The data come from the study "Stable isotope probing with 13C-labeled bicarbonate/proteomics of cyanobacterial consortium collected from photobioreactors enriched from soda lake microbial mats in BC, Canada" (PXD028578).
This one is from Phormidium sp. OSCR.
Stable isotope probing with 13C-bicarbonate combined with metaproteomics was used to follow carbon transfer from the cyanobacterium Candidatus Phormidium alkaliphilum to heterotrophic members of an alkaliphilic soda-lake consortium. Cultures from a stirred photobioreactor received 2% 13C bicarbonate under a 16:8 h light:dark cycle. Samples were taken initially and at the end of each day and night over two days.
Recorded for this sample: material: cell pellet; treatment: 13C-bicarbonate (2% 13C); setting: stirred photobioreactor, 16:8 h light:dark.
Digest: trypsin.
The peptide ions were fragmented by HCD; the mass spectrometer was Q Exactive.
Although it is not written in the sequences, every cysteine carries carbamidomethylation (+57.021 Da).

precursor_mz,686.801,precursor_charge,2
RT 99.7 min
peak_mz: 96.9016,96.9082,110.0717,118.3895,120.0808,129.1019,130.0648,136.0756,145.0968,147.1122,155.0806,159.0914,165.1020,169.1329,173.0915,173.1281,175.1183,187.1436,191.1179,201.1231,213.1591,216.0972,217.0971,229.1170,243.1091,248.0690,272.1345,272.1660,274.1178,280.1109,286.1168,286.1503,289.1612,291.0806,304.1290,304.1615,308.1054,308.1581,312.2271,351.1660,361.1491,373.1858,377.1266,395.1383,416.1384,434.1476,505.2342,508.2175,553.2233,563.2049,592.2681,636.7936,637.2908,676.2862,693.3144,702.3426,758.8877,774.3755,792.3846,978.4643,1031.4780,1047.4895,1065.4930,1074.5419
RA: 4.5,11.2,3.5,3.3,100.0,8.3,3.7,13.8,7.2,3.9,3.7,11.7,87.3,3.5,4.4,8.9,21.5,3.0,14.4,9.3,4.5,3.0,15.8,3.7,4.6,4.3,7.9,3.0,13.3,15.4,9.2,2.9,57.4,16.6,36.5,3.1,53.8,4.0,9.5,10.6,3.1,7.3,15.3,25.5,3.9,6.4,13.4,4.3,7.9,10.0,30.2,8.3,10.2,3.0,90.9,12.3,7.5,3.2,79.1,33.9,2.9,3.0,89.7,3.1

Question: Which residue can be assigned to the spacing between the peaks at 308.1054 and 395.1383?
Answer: Gap 87.0329: serine (S), residue mass 87.0320.

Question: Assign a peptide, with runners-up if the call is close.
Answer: FCSWVTSTDNR
Reliability: 99%

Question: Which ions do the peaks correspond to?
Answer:
ion	m/z
Imm-F	120.0808
Imm-W	159.0914
int(VT-CO)	173.1281
y1	175.1183
int(VT)	201.1231
int(CS)	248.0690
y2-NH3	272.1345
int(SW)	274.1178
a2	280.1109
y2	289.1612
b2	308.1054
int(SWV)	373.1858
b3-H2O	377.1266
b3	395.1383
int(CSW-H2O)	416.1384
int(CSW)	434.1476
y4	505.2342
b4-H2O	563.2049
y5	592.2681
y6-NH3	676.2862
y6	693.3144
y7-H2O	774.3755
y7	792.3846
y8	978.4643
y9-H2O	1047.4895
y9	1065.4930

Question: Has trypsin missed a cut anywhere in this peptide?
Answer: Missed cleavages: none.

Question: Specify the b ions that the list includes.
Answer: b2 and b3.